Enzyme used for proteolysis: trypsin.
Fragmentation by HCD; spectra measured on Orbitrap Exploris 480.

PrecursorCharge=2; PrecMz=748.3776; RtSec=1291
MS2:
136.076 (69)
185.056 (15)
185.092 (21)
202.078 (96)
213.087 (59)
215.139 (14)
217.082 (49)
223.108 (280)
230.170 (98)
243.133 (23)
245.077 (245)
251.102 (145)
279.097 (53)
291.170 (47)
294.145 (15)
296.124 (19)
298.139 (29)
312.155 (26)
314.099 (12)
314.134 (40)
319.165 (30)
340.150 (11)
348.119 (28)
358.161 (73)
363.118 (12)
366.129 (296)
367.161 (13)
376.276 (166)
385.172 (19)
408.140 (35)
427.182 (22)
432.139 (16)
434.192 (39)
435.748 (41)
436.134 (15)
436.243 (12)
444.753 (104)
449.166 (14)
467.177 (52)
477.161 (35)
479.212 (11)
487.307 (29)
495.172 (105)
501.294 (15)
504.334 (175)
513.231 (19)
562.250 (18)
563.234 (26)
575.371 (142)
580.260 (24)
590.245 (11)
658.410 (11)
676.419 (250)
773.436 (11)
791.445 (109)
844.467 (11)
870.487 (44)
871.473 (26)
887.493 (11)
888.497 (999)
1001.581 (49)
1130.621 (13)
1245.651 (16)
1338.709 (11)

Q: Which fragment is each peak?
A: 136.076 (Y immonium), 185.092 (int. PD-CO), 213.087 (int. PD), 215.139 (int. EL-CO), 217.082 (int. DT), 223.108 (a2), 230.170 (tag ion), 243.133 (int. EL), 245.077 (int. DE), 251.102 (b2), 279.097 (int. YD), 296.124 (int. PDT-H2O), 314.134 (int. PDT), 340.150 (int. DEL-H2O), 348.119 (b3-H2O), 358.161 (int. DEL), 366.129 (b3), 376.276 (y1), 385.172 (int. PDTA), 408.140 (int. YDE), 435.748 (y6-H2O(2+)), 436.243 (y6-NH3(2+)), 444.753 (y6(2+)), 467.177 (a4), 477.161 (b4-H2O), 487.307 (y2-NH3), 495.172 (b4), 501.294 (y7(2+)), 504.334 (y2), 513.231 (int. PDTAQ), 575.371 (y3), 590.245 (b5-H2O), 658.410 (y4-H2O), 676.419 (y4), 773.436 (y5-H2O), 791.445 (y5), 870.487 (y6-H2O), 871.473 (y6-NH3), 888.497 (y6), 1001.581 (y7), 1130.621 (y8), 1245.651 (y9)

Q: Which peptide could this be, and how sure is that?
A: SYDELPDTAQK[TMT6plex]
Probability correct: 0.99